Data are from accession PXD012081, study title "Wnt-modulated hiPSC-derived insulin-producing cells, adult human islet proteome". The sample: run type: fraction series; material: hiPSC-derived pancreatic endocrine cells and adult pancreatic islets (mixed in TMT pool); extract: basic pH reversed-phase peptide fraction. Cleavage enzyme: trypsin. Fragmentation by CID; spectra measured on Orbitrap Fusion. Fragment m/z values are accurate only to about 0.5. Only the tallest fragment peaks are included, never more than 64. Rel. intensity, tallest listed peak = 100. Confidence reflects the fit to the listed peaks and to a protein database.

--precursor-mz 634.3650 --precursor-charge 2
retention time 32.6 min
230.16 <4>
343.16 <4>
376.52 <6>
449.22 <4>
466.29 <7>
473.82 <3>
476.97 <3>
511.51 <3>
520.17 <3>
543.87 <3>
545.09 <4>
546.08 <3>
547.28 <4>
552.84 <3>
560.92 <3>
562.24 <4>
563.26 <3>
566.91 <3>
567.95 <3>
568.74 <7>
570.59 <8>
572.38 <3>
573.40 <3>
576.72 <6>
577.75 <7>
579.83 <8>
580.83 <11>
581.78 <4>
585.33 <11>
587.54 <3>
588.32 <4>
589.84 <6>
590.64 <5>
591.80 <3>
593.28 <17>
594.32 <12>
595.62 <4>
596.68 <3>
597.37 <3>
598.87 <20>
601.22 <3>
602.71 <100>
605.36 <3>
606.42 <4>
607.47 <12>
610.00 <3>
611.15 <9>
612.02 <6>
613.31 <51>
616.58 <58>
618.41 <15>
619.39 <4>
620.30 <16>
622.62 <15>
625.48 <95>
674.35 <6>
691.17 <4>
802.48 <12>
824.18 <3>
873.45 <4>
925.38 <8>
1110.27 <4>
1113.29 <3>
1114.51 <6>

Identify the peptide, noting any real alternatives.
#1 [TMT6plex]-ITTEQPPPR	0.98

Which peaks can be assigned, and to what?
parent-H2O^2 625.48
b_5 802.48
y_8 925.38
y_4 466.29
b_4 674.35
y_4-NH3 449.22
b_1 343.16

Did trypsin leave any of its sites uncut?
Missed cleavages: none.

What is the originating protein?
CCR4-NOT transcription complex subunit 6 (CNOT6, Q9ULM6), residues 164 to 172.

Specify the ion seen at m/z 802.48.
Ion b_5 is the peak at m/z 802.48: the first 5 residues (ITTEQ), charge 1+.